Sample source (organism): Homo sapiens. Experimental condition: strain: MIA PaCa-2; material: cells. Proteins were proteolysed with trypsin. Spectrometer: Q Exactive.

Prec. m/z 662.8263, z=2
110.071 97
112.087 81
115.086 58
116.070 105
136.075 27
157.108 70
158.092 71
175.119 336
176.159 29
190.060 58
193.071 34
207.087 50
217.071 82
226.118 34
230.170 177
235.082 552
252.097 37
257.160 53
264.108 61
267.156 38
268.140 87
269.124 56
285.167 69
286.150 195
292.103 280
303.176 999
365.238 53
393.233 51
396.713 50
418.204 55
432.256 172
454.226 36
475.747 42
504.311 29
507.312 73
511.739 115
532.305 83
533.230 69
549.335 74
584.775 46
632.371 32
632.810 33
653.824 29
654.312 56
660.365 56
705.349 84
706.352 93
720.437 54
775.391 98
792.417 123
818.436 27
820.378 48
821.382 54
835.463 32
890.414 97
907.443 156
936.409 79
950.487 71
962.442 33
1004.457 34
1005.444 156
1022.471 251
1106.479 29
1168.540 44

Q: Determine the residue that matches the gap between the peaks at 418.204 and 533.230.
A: Gap of 115.026 observed, consistent with residue mass 115.027 for aspartate (D).

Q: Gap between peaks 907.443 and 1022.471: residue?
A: Delta = 115.028; match: aspartate (D) (residue mass 115.027).

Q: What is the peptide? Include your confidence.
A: (tmt)-YRQDDDQR (0.99)

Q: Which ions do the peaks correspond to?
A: y2 (303.18) | y1 (175.12) | b6 (1022.47) | y2-NH3 (286.15) | tag ion (230.17) | b6-NH3 (1005.44) | b5 (907.44) | b4 (792.42) | b6(2+) (511.74) | b4-NH3 (775.39) | b5-NH3 (890.41) | b2-NH3 (532.31) | imm R-NH3 (112.09) | b2 (549.34) | y1-NH3 (158.09) | y1-H2O (157.11) | y4 (533.23) | y2-H2O (285.17) | p-NH3(2+) (654.31) | b3-NH3 (660.37) | y3 (418.20) | a1 (365.24) | b1 (393.23) | b4(2+) (396.71) | b5(2+) (454.23) | b6-H2O (1004.46) | p-H2O(2+) (653.82) | imm Y (136.08)